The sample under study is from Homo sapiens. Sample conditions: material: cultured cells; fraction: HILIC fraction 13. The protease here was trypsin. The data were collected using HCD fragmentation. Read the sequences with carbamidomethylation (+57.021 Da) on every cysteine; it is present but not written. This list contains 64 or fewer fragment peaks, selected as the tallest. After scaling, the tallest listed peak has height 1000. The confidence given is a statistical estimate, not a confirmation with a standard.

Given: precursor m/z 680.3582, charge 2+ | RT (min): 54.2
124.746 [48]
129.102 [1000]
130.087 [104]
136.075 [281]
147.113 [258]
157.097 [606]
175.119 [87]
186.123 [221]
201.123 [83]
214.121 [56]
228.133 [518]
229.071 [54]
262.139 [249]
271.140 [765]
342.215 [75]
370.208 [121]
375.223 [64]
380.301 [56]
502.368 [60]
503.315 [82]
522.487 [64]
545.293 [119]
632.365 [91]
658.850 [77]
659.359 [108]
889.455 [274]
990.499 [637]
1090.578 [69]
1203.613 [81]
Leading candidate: (+43.01)-LNVTEQEKIDK
ID confidence: secure
Molecular formula: C57H98N16O22
Calculated monoisotopic mass: 1358.7042 Da
Precursor error: -1.7 ppm
Explained intensity: 73%
Protein: Alpha-enolase (ENO1, P06733)
Protein positions: 82-92
Fragment ions: a1 at 129.102; y1-NH3 at 130.087; y1 at 147.113; b1 at 157.097; internal-VT at 201.123; y2 at 262.139; b2 at 271.140; a3 at 342.215; b3 at 370.208; y3 at 375.223; y4 at 503.315; y9²⁺ at 545.293; y5 at 632.365; y7 at 889.455; y8 at 990.499; y10 at 1203.613